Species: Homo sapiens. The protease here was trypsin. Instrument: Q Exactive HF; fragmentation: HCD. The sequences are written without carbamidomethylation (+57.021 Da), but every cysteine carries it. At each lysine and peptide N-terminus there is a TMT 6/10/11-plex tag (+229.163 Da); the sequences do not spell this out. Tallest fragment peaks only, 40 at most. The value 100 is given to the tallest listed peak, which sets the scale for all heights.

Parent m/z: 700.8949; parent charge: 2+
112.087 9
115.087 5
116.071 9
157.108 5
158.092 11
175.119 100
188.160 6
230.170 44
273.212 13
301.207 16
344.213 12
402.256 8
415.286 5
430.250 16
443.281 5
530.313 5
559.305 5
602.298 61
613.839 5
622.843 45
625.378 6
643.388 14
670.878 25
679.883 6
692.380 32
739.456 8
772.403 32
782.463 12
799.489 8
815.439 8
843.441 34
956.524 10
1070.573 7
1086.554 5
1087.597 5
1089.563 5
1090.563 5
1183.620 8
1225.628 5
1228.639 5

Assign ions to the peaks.
y1 at 175.12; y7 at 799.49; b1 at 301.21; b2 at 430.25; b4 at 602.30; b6 at 772.40; b7 at 843.44; b8 at 956.52; b9 at 1070.57; b10^2+ at 613.84; y1-18 at 157.11; y1-17 at 158.09; y7-17 at 782.46; a1 at 273.21; a2 at 402.26; prec-17^2+ at 692.38; imm. R-17 at 112.09; intact tag at 230.17

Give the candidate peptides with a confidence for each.
#1 AEGDVAALNRR	99%

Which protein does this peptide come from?
Tropomyosin alpha-4 chain (TPM4, P67936), residues 45 to 55.

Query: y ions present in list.
y1 and y7.